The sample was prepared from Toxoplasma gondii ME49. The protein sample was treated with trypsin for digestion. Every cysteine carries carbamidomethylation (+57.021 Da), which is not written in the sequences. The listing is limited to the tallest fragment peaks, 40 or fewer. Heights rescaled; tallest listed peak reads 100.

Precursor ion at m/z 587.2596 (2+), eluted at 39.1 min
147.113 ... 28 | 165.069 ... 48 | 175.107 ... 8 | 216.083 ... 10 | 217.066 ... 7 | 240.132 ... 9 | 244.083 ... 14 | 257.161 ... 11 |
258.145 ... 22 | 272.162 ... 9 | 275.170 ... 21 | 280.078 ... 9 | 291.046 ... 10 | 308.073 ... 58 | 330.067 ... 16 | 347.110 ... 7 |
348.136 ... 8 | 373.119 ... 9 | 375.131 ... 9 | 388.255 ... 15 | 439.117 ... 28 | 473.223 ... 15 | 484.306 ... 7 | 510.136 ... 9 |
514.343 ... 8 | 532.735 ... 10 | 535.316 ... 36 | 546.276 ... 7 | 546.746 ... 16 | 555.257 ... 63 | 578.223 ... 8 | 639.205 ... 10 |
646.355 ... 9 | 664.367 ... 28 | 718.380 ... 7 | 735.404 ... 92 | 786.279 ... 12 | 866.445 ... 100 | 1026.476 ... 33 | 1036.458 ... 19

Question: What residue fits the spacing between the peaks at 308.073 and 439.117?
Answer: The gap equals 131.044 and corresponds to methionine (M), which has a residue mass of 131.040.

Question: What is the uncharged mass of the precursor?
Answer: Subtract 1.00728 from the m/z and multiply the result by 2: 1172.505 Da.

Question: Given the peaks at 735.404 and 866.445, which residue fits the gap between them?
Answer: Taking the difference yields 131.041, in agreement with methionine (M), residue mass 131.040.

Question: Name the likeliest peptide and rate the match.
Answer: M[+15.9949]CMAEFLQK
Estimated confidence: confident, 99%

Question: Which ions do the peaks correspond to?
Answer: 147.113 -> y1, 257.161 -> y2-H2O, 258.145 -> y2-NH3, 275.170 -> y2, 280.078 -> a2, 308.073 -> b2, 388.255 -> y3, 439.117 -> b3, 555.257 -> precursor-CH4SO²⁺, 646.355 -> y5-H2O, 664.367 -> y5, 718.380 -> y6-NH3, 735.404 -> y6, 866.445 -> y7, 1026.476 -> y8

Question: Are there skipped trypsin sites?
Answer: No, none.

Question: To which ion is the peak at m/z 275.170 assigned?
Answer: At m/z 275.170: y2, corresponding to the last 2 residues (QK), charge 1+.

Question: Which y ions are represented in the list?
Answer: y1, y2, y3, y5, y6, y7 and y8.

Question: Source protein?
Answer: HTH La-type RNA-binding domain-containing protein (TGME49_268950, S8G965), residues 338 to 346.